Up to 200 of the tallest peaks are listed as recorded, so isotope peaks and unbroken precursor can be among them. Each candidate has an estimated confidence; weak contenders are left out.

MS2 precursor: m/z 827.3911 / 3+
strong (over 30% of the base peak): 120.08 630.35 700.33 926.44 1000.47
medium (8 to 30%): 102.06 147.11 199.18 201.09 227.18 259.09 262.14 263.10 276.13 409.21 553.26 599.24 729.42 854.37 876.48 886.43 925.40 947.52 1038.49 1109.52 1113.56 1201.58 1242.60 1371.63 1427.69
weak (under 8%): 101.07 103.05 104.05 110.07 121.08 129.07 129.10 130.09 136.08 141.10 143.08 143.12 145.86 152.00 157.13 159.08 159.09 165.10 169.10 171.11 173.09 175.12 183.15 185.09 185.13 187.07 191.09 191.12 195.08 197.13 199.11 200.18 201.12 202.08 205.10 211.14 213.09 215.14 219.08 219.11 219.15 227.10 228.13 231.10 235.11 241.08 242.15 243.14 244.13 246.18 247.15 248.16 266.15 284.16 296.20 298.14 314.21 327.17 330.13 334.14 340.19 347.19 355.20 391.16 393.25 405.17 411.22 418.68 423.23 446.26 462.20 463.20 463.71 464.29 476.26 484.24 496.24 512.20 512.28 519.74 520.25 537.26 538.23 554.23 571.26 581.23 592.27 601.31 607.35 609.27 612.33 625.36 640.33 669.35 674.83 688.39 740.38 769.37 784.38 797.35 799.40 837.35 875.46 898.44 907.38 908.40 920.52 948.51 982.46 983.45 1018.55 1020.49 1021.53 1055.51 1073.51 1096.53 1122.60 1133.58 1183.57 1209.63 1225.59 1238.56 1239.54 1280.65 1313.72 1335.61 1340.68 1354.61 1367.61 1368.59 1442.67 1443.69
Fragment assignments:
mz,ion
101.07,internal GA-28
102.06,immonium E
120.08,immonium F
121.08,immonium F iso1
129.07,internal GA
129.10,y1-18
130.09,y1-17
147.11,y1
157.13,internal AL-28
159.08,internal TG
171.11,internal PT-28
173.09,internal AE-28
185.09,b2
185.13,internal AL
187.07,internal GE
199.11,internal PT
201.09,internal AE
202.08,internal NS
205.10,internal FG
215.14,internal EI-28
219.15,internal VF-28
227.10,internal EP
228.13,internal IN
231.10,internal EE-28
235.11,internal SF
241.08,internal EE-18
242.15,internal GAL
243.14,internal EI
244.13,y2-18
247.15,internal VF
259.09,internal EE
262.14,y2
263.10,internal FD
327.17,internal PTGA
330.13,internal AEE
409.21,y3
496.24,y4
553.26,y5
581.23,b7-18
599.24,b7
700.33,y6
797.35,b9
799.40,y7
854.37,b10
886.43,y8
907.38,b11-18
925.40,b11
982.46,y9-18
983.45,y9-17
1000.47,y9
1038.49,b12
1096.53,y10-17
1109.52,b13
1113.56,y10
1238.56,b14
1242.60,y11
1354.61,y12-17
1367.61,b15
1371.63,y12
1442.67,y13
Candidates: {"SPNGGGEPTGALAEEINSVFGSFDK": 0.99}
Error: +0.5 ppm | Intensity explained: 54% | Cleavages seen: 18 of 24 | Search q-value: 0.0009 | Protein match: Superoxide dismutase [Mn] (sodA, P54375) | Taxon: Bacillus subtilis | Order taken from the database: S1-P2, N3-E7, P8-T9

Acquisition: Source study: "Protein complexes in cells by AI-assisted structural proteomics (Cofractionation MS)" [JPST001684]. The sample was prepared from Bacillus subtilis subsp. subtilis str. 168. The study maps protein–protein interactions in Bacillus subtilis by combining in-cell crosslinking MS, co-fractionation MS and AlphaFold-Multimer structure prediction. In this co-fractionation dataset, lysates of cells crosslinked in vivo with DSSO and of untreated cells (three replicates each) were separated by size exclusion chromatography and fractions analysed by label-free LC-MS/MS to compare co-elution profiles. Experimental condition: strain: 168. The digestion used trypsin. Spectra from Q Exactive.